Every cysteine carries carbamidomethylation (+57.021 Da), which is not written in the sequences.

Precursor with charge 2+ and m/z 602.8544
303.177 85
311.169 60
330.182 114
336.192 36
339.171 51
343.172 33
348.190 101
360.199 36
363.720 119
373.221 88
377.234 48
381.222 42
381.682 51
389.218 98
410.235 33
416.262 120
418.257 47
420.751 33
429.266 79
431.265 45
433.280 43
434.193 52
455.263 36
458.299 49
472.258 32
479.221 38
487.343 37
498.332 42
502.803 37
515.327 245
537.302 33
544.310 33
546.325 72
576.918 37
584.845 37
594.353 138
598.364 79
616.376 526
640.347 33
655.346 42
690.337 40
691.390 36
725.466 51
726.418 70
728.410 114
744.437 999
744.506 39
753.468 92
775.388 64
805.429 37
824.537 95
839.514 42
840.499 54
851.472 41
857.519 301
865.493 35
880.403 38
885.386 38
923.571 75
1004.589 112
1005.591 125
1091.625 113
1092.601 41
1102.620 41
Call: ISFLQTVLQR (99%)
PTMs: none
Calculated monoisotopic mass: 1203.6976 Da
Precursor error: -2.7 ppm
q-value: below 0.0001
Residues the ladder does not order: Q9-R10
Fragment assignments:
  303.18 y2
  416.26 y3
  515.33 y4
  616.38 y5
  744.44 y6
  857.52 y7
  429.27 y7++
  1004.59 y8
  502.80 y8++
  1091.63 y9
  348.19 b3
  598.36 y5-H2O
  726.42 y6-H2O
  363.72 y6-H2O++
  839.51 y7-H2O
  840.50 y7-NH3
  420.75 y7-NH3++
  537.30 y9-H2O++
  330.18 b3-H2O
  389.22 int FLQ
  1005.59 y8 iso1

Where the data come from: Species: Flavobacterium johnsoniae. Conditions of this sample: medium: CYE medium. The proteins had been digested by trypsin. Mass spectrometer: timsTOF Pro.